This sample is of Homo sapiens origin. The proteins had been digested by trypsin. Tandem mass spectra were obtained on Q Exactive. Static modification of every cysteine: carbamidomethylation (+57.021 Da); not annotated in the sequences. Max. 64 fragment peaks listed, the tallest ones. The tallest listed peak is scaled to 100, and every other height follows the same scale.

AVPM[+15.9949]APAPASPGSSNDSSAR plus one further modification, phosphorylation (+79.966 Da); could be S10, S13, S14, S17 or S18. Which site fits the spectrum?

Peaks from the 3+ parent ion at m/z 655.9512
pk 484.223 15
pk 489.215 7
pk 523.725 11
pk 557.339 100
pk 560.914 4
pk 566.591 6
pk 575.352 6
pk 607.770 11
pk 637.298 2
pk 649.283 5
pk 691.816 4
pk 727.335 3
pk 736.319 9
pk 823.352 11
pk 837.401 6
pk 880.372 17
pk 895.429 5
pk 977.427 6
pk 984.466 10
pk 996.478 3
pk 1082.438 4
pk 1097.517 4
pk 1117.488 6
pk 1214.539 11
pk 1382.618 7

Localization to S10 is in line with y10++ at 489.215, y8 at 823.352 and y9 at 880.372; localization to S13 is not. Compatible with y7 at 736.319, y8 at 823.352 and y9 at 880.372: S10. Not compatible: S14. The ions y7 at 736.319, y8 at 823.352 and y9 at 880.372 fit S10 and not S17. The modification is located at S10, i.e. AVPM[+15.9949]APAPAS[+79.9663]PGSSNDSSAR.

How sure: high
Identified fragments: y9 = 880.372 | internal-PM[+15.9949]APA = 484.223 | y11-H3PO4++ = 523.725 | y13-H3PO4++ = 607.770 | y8 = 823.352 | y13-H3PO4 = 1214.539 | y7 = 736.319 | y15-H3PO4 = 1382.618 | y10++ = 489.215 | y12-H3PO4 = 1117.488 | y10 = 977.427 | y6 = 649.283 | y15-H3PO4++ = 691.816 | y16-H3PO4++ = 727.335